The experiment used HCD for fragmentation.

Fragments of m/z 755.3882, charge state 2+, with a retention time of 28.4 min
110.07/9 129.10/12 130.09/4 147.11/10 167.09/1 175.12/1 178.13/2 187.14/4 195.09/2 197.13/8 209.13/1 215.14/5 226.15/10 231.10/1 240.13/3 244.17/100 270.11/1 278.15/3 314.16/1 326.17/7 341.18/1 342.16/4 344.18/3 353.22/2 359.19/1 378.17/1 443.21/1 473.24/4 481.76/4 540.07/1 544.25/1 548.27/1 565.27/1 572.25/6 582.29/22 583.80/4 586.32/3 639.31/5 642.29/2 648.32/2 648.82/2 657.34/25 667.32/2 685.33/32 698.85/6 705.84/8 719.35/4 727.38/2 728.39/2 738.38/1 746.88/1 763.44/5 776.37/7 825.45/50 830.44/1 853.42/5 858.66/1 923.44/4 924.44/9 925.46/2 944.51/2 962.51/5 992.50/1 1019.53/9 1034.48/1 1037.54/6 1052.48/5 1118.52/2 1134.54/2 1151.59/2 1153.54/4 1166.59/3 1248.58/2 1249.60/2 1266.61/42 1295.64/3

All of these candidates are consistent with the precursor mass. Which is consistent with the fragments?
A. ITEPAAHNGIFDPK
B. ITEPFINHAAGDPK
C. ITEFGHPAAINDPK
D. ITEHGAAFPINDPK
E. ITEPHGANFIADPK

Answer: C

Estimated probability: 0.99
Ions assigned: 244.17 = y2; 825.45 = y8; 1266.61 = b12; 685.33 = b6; 657.34 = a6; 582.29 = int(PAAIND); 129.10 = y1-18; 226.15 = y2-18; 147.11 = y1; 110.07 = H immonium; 1019.53 = y10; 197.13 = b2-18; 326.17 = b3-18; 698.85 = y13^2; 1037.54 = b10; 639.31 = y12-18^2; 962.51 = y9; 215.14 = b2; 853.42 = b8; 342.16 = int(FGH); 583.80 = y11^2; 473.24 = y4; 187.14 = a2; 481.76 = y9^2; 130.09 = y1-17; 586.32 = y5; 344.18 = b3; 240.13 = int(PAA); 1295.64 = y12; 1166.59 = y11; 667.32 = b6-18; 648.82 = y12^2 isotope; 195.09 = int(GH); 648.32 = y12^2; 944.51 = y9-18; 1249.60 = b12-17; 1151.59 = b11; 353.22 = int(PAAI); 1248.58 = b12-18; 728.39 = y7; 359.19 = y3; 167.09 = int(GH-28); 746.88 = precursor-17^2; 548.27 = b5; 378.17 = int(TEF); 231.10 = int(TE); 341.18 = y3-18